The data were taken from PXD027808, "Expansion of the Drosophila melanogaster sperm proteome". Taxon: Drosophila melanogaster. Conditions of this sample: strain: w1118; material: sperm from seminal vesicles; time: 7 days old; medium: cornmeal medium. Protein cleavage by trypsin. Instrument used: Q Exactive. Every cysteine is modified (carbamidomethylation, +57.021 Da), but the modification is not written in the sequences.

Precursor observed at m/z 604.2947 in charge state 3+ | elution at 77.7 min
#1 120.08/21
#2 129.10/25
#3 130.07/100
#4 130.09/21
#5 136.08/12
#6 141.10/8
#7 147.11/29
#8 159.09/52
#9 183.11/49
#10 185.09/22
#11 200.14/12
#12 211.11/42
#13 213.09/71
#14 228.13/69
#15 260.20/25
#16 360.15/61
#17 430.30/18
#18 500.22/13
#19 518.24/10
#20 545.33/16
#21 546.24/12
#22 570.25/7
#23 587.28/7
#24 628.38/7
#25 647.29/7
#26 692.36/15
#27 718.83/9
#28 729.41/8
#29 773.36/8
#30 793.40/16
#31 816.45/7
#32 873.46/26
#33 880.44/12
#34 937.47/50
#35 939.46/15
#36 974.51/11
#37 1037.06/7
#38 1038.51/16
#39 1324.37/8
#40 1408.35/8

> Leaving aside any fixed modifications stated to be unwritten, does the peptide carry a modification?
Yes, record oxidation on M11.

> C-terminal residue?
Lysine, i.e. K.

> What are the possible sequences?
1) LNPDFWTGSTM(ox)DGILK	secure, 99%

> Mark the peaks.
ion	m/z
immonium F	120.08
y1-H2O	129.10
y1-NH3	130.09
y1	147.11
immonium W	159.09
int. PD-CO	185.09
a2	200.14
b2-NH3	211.11
int. PD	213.09
b2	228.13
y2	260.20
int. PDF	360.15
y4	430.30
y5	545.33
int. PDFW	546.24
b5-NH3	570.25
b5	587.28
y6	692.36
b6	773.36
y7	793.40
y8-CH4SO	816.45
y9-CH4SO	873.46
y8	880.44
y9	937.47
y10-CH4SO	974.51
y10	1038.51

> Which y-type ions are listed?
y1, y2, y4, y5, y6, y7, y8, y9 and y10.

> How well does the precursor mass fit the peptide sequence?
From the calculated m/z, 604.2942, an error of +0.8 ppm follows.